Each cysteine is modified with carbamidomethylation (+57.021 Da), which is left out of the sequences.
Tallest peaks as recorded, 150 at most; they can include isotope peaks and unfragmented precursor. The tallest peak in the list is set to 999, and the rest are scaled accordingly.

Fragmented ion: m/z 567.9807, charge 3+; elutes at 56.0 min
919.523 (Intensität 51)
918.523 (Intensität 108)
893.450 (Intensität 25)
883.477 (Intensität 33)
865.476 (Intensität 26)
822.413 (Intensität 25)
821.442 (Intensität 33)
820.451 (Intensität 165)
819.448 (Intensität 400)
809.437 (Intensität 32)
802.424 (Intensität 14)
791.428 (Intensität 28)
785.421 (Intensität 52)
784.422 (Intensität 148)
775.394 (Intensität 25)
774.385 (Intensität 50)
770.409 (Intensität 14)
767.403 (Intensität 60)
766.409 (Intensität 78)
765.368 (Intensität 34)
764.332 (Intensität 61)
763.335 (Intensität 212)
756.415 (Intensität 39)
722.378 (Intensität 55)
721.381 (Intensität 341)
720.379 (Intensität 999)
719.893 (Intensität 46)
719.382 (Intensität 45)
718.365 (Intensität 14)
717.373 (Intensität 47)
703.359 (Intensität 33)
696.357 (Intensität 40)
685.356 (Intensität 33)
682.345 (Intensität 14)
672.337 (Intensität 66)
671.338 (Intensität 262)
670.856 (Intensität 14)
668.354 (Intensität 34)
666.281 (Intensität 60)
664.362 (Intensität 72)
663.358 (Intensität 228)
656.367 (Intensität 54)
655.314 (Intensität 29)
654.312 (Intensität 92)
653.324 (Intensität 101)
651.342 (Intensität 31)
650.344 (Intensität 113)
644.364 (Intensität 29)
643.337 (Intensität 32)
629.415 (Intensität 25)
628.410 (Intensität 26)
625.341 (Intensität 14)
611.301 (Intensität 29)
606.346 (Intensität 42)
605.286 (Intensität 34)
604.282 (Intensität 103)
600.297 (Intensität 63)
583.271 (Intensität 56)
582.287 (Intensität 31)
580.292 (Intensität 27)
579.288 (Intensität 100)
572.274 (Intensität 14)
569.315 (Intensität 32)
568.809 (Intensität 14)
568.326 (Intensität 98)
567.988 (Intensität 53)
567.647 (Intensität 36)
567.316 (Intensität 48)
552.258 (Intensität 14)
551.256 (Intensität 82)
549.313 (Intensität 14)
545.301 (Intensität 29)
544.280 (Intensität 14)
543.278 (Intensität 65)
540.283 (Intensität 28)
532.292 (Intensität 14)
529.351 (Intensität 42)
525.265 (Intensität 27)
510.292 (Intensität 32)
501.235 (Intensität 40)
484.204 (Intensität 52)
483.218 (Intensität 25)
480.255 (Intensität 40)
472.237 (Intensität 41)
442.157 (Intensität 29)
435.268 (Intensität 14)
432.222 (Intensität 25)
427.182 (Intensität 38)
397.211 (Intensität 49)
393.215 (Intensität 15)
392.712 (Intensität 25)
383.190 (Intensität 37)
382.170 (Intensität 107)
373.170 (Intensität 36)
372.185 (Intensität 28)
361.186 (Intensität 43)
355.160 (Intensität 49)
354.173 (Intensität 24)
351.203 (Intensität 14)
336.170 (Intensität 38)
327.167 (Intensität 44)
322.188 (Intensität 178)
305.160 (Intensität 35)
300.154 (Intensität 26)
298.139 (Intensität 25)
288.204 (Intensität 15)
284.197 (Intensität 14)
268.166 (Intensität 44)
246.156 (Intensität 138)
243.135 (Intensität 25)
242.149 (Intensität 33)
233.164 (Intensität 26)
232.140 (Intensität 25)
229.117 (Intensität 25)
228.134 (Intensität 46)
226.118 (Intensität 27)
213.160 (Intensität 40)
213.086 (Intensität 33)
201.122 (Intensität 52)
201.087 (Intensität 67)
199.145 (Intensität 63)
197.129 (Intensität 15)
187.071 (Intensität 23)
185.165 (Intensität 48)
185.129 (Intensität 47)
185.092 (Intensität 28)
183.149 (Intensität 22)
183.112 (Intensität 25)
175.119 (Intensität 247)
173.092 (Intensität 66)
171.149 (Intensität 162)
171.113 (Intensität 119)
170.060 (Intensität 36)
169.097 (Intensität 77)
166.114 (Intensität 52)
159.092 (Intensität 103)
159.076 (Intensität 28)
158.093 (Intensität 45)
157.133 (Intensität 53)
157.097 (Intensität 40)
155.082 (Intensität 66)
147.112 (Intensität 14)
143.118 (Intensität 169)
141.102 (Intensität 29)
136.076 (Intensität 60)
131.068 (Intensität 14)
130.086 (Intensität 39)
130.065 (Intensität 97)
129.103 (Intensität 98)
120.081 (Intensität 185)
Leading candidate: QSGVEVAIVVGGGNLFR
P(correct): 99%
Elemental formula: C75H124N22O23
Precursor mass error: -0.4 ppm
Explained intensity: 55%
Cleavages seen: 12 of 16
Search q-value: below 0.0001
Protein: Uridylate kinase (pyrH, Q0RBL9)
Protein positions: 41-57
Precursor neutral mass: 1700.920 Da
Order not fixed by the main ion series: Q1-V4
Ion assignments: 175.119 (y1) | 322.188 (y2) | 435.268 (y3) | 549.313 (y4) | 663.358 (y6) | 720.379 (y7) | 819.448 (y8) | 918.523 (y9) | 372.185 (b4) | 501.235 (b5) | 600.297 (b6) | 671.338 (b7) | 784.422 (b8) | 158.093 (y1-NH3) | 305.160 (y2-NH3) | 532.292 (y4-NH3) | 703.359 (y7-NH3) | 802.424 (y8-NH3) | 354.173 (b4-H2O) | 355.160 (b4-NH3) | 483.218 (b5-H2O) | 484.204 (b5-NH3) | 582.287 (b6-H2O) | 583.271 (b6-NH3) | 653.324 (b7-H2O) | 654.312 (b7-NH3) | 766.409 (b8-H2O) | 865.476 (b9-H2O) | 643.337 (a7) | 129.103 (GV-CO internal) | 143.118 (VA-CO internal) | 157.097 (GV internal) | 157.133 (AI-CO internal) | 171.113 (VA internal) | 185.129 (AI internal) | 185.165 (IV-CO internal) | 201.122 (VE-CO internal) | 213.160 (IV internal) | 228.134 (NL internal) | 229.117 (VE internal) | 284.197 (VAI internal) | 300.154 (EVA internal) | 373.170 (SGVE internal) | 432.222 (GNLF internal) | 120.081 (imm F) | 655.314 (b7-NH3 isotope) | 664.362 (y6 isotope) | 672.337 (b7 isotope) | 721.381 (y7 isotope) | 722.378 (y7 2nd isotope) | 785.421 (b8 isotope) | 820.451 (y8 isotope) | 919.523 (y9 isotope)
Another precursor seems to contribute: VVPAEELAATAAGFAER (3+, m/z 567.96): 199.145 (b2) | 579.288 (y5) | 809.437 (b8) | 822.413 (y8) | 893.450 (y9)

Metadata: The biological material was derived from Frankia alni ACN14a. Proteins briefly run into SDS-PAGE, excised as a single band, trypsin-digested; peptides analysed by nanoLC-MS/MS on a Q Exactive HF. Protein digestion was performed with trypsin.